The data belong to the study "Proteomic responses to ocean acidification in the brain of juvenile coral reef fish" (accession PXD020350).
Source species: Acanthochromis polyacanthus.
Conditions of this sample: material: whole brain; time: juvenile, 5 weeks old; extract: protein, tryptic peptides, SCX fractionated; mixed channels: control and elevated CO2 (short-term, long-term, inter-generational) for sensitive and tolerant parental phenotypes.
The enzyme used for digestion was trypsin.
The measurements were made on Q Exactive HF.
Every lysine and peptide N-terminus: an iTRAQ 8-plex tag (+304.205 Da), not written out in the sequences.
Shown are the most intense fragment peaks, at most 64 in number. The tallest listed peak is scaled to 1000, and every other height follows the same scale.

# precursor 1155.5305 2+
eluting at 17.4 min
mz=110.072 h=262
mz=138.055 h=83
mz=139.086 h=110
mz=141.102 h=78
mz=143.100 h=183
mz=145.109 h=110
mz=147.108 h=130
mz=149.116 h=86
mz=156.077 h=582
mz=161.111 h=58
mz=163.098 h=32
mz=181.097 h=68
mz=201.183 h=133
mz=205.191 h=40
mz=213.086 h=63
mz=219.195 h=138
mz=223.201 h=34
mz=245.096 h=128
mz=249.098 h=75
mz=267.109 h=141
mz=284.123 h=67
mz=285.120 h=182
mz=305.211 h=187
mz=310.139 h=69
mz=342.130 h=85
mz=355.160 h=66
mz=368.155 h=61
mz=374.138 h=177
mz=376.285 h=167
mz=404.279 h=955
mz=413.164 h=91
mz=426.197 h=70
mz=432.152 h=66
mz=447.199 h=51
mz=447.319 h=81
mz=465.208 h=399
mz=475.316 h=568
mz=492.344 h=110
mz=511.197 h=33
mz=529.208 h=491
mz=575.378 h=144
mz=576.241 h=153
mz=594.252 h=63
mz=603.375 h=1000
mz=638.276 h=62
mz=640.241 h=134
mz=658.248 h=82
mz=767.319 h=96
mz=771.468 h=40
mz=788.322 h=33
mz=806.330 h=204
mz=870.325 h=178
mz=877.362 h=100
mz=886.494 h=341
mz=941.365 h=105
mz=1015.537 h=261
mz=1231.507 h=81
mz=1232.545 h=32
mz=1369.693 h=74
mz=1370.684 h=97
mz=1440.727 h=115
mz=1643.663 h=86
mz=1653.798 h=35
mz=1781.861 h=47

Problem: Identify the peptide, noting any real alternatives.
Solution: VAQPADEPAGEAPDEPM(ox)EH
How sure: 0.99
Alternative assignments: n/a

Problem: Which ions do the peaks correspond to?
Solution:
156.08 y1
285.12 y2
432.15 y3
529.21 y4
658.25 y5
870.33 y7
941.37 y8
404.28 b1
475.32 b2
603.38 b3
771.47 b5
886.49 b6
1015.54 b7
1369.69 b11
1440.73 b12
1781.86 b15
267.11 y2-H2O
368.16 y3-CH4SO
465.21 y4-CH4SO
511.20 y4-H2O
594.25 y5-CH4SO
640.24 y5-H2O
806.33 y7-CH4SO
376.29 a1
447.32 a2
575.38 a3
213.09 int. PD
245.10 int. PM(ox)
284.12 int. PAD
342.13 int. DEP
355.16 int. EPAG
374.14 int. EPM(ox)
413.16 int. PADE
426.20 int. PAGEA
110.07 Imm-H
305.21 cleaved tag

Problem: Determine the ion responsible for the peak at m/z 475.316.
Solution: Ion: b2. m/z: 475.316. Corresponds to the first 2 residues (VA), charge 1+.